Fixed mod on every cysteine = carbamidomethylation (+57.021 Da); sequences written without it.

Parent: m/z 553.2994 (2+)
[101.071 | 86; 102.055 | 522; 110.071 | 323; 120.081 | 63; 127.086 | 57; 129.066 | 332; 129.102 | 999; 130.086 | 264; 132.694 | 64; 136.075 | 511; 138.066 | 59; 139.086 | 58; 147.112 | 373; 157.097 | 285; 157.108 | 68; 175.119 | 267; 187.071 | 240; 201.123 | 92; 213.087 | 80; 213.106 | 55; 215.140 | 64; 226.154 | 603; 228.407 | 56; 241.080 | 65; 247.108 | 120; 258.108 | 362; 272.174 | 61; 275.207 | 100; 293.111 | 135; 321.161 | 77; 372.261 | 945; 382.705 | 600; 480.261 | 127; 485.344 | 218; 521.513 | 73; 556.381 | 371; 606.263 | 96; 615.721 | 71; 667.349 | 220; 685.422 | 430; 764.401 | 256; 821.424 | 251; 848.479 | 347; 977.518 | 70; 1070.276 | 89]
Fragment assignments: y(1) (147.112), y(2) (275.207), y(3) (372.261), y(4) (485.344), y(5) (556.381), y(6) (685.422), y(7) (848.479), b(2) (129.066), b(3) (258.108), y(1)-18 (129.102), y(1)-17 (130.086), y(8)-18(2+) (480.261), a(2) (101.071), int(GE) (187.071), int(PK) (226.154), int(EY) (293.111), imm. E (102.055), imm. Y (136.075)
Top candidate: AGEYEALPKK
Match confidence: 99%
PTMs: none | Monoisotopic mass: 1104.5815 Da | Intensity explained: 66% | Cleavages seen: 8 of 9 | Protein match: Formimidoyltransferase-cyclodeaminase (FTCD, O95954) | Residues: 143-152 | Species: Homo sapiens | Measured neutral mass: 1104.584 Da | Residues whose order the peaks leave open: A1-G2

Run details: The sample was prepared from Homo sapiens. Cleaved with trypsin. The data were collected using HCD fragmentation.